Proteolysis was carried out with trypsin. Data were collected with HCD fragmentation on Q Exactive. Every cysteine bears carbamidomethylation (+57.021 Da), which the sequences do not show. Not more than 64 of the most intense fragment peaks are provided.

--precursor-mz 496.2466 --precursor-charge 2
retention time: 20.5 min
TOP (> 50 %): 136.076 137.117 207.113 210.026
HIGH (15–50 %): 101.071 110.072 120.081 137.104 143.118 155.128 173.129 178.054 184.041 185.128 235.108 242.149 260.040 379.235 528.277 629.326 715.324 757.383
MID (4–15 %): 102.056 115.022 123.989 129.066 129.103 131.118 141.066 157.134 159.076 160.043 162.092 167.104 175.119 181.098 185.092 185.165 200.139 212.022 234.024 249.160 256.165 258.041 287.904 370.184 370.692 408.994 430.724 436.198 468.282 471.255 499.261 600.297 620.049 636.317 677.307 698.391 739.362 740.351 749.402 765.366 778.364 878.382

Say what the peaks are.
185.128: y1
256.165: y2
471.255: y4
528.277: y5
629.326: y6
757.383: y7
235.108: b2
740.351: y7-17
207.113: a2
101.071: immonium Q
120.081: immonium F

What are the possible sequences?
SFQTGTNAR[Label:13C(6)15N(4)]
Conf.: confident

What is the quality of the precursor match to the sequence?
From the calculated m/z, 496.2452, an error of +2.8 ppm follows.

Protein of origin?
Protein transport protein Sec24A (SEC24A, O95486, Homo sapiens), residues 911 to 919.